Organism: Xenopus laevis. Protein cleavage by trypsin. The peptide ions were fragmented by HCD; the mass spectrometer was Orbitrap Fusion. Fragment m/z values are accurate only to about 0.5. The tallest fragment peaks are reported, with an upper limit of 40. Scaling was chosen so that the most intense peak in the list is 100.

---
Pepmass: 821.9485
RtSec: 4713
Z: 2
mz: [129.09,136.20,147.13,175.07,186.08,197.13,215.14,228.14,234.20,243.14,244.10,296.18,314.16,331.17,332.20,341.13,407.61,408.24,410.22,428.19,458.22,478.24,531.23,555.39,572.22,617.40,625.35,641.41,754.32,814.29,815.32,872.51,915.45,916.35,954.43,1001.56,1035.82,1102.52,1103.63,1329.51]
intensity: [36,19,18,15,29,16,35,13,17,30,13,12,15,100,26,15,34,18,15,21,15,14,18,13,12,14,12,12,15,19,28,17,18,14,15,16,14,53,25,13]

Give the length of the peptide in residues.
Its length is 15 residues.

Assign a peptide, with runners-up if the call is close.
ELANITELEVSIPSK (99%)

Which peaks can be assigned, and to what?
y_1 at 147.13; y_2 at 234.20; y_3 at 331.17; y_5 at 531.23; y_8 at 872.51; y_9 at 1001.56; y_10 at 1102.52; b_2 at 243.14; b_3 at 314.16; b_4 at 428.19; y_1-H2O at 129.09; b_3-H2O at 296.18; b_4-H2O at 410.22; b_6-NH3 at 625.35; b_7-NH3 at 754.32; a_2 at 215.14; y_10 isotope at 1103.63

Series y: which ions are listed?
y1, y2, y3, y5, y8, y9 and y10.

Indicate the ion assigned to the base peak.
m/z 331.17 is assigned as y_3, that is, the last 3 residues (PSK), charge 1+.

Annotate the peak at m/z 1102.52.
The m/z 1102.52 peak is y_10, meaning the last 10 residues (TELEVSIPSK), charge 1+.